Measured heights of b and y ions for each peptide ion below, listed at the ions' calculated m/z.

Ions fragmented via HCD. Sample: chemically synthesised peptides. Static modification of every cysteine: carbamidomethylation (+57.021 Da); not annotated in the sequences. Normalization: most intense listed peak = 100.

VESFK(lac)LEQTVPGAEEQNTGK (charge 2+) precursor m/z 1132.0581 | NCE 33
  147.113 3 <y1>
  204.134 6 <y2>
  229.118 5 <b2>
  305.182 4 <y3>
  316.150 6 <b3>
  419.225 6 <y4>
  547.283 4 <y5>
  663.335 6 <b5>
  676.326 9 <y6>
  776.419 4 <b6>
  805.369 5 <y7>
  933.427 5 <y9>
  1030.480 100 <y10>
  1030.495 100 <b18^2+>
  1129.548 8 <y11>
  1230.596 7 <y12>
  1487.697 7 <y14>
  1600.781 4 <y15>

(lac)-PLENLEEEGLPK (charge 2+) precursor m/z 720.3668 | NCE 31
  147.113 23 <y1>
  170.081 100 <b1>
  244.166 67 <y2>
  283.165 37 <b2>
  357.250 5 <y3>
  401.203 1 <y7^2+>
  412.208 14 <b3>
  414.271 9 <y4>
  526.251 8 <b4>
  543.314 5 <y5>
  639.335 14 <b5>
  672.356 7 <y6>
  768.377 5 <b6>
  801.399 18 <y7>
  914.483 4 <y8>
  1026.463 3 <b8>
  1028.526 14 <y9>
  1083.484 1 <b9>
  1157.568 10 <y10>
  1196.568 3 <b10>
  1270.652 3 <y11>

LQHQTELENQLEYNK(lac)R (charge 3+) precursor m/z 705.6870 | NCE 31
  175.119 15 <y1>
  190.108 1 <b3^2+>
  242.150 5 <b2>
  326.674 3 <y4^2+>
  369.182 6 <b6^2+>
  375.235 11 <y2>
  379.209 10 <b3>
  425.725 3 <b7^2+>
  447.738 1 <y6^2+>
  489.278 21 <y3>
  490.246 14 <b8^2+>
  507.267 11 <b4>
  511.767 2 <y7^2+>
  547.267 13 <b9^2+>
  608.315 6 <b5>
  611.297 19 <b10^2+>
  652.341 60 <y4>
  732.360 1 <b12^2+>
  737.358 26 <b6>
  781.384 100 <y5>
  850.442 15 <b7>
  894.468 47 <y6>
  937.456 1 <y14^2+>
  979.484 24 <b8>
  1022.527 4 <y7>
  1093.527 6 <b9>
  1136.569 6 <y8>
  1221.586 3 <b10>
  1265.612 2 <y9>
  1334.670 1 <b11>

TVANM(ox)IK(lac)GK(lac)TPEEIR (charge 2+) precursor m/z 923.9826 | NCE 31
  175.119 29 <y1>
  201.123 24 <b2>
  272.160 15 <b3>
  288.203 30 <y2>
  386.203 8 <b4>
  417.246 12 <y3>
  452.234 2 <b8^2+>
  533.239 12 <b5>
  546.288 4 <y4>
  643.341 77 <y5>
  646.323 17 <b6>
  744.389 57 <y6>
  780.385 2 <b13^2+>
  846.439 7 <b7>
  903.460 5 <b8>
  944.505 17 <y7>
  1001.526 100 <y8>
  1201.642 87 <y9>
  1301.677 3 <b11>
  1314.726 37 <y10>
  1461.762 3 <y11>
  1559.762 2 <b13>
  1575.805 1 <y12>
  1646.842 5 <y13>
  1672.846 1 <b14>

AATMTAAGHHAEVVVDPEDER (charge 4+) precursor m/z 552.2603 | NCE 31
  143.081 17 <b2>
  175.119 40 <y1>
  244.129 34 <b3>
  304.162 89 <y2>
  323.146 100 <y5^2+>
  375.170 2 <b4>
  380.659 10 <y6^2+>
  419.188 42 <y3>
  465.556 8 <y12^3+>
  476.217 4 <b5>
  529.262 3 <y9^2+>
  547.254 8 <b6>
  548.231 39 <y4>
  575.259 46 <b12^2+>
  618.292 2 <b7>
  624.793 78 <b13^2+>
  629.302 1 <y11^2+>
  645.284 92 <y5>
  760.311 32 <y6>
  781.375 16 <b16^2+>
  812.372 3 <b9>
  830.390 2 <y15^2+>
  916.432 1 <y17^2+>
  949.431 1 <b10>
  958.448 1 <y8>
  1057.516 2 <y9>
  1149.511 2 <b12>

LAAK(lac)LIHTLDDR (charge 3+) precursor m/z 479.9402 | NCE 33
  175.119 46 <y1>
  185.128 35 <b2>
  256.166 4 <b3>
  290.146 95 <y2>
  378.685 28 <y6^2+>
  405.173 10 <y3>
  435.227 11 <y7^2+>
  456.282 18 <b4>
  491.769 13 <y8^2+>
  518.257 16 <y4>
  569.366 5 <b5>
  591.828 25 <y9^2+>
  619.305 57 <y5>
  627.346 34 <y10^2+>
  662.865 31 <y11^2+>
  756.363 100 <y6>
  869.448 67 <y7>
  920.556 1 <b8>
  982.532 50 <y8>
  1182.648 5 <y9>

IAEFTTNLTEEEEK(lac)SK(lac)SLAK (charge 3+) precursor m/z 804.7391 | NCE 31
  147.113 48 <y1>
  185.128 53 <b2>
  218.150 54 <y2>
  314.171 28 <b3>
  331.234 16 <y3>
  353.211 5 <y6^2+>
  418.266 57 <y4>
  453.269 8 <y7^2+>
  461.239 8 <b4>
  517.790 4 <y8^2+>
  562.287 4 <b5>
  618.382 35 <y5>
  663.335 2 <b6>
  705.414 100 <y6>
  761.878 3 <y12^2+>
  777.378 17 <b7>
  818.420 1 <y13^2+>
  890.462 12 <b8>
  897.918 1 <b15^2+>
  905.530 39 <y7>
  925.965 1 <y15^2+>
  976.489 2 <y16^2+>
  991.509 6 <b9>
  1034.573 24 <y8>
  1041.492 1 <b17^2+>
  1050.023 1 <y17^2+>
  1098.034 1 <b18^2+>
  1114.544 1 <y18^2+>
  1120.552 3 <b10>
  1133.552 1 <b19^2+>
  1163.615 19 <y9>
  1249.595 3 <b11>
  1292.658 10 <y10>
  1378.637 1 <b12>
  1421.701 9 <y11>
  1522.748 9 <y12>
  1635.832 1 <y13>
  1707.796 1 <b14>
  1749.875 1 <y14>
  1794.828 1 <b15>
  1850.923 1 <y15>

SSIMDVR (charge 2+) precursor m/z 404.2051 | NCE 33
  175.071 8 <b2>
  175.119 39 <y1>
  260.631 1 <y4^2+>
  274.187 100 <y2>
  288.155 1 <b3>
  389.214 12 <y3>
  520.255 31 <y4>
  633.339 15 <y5>
  720.371 4 <y6>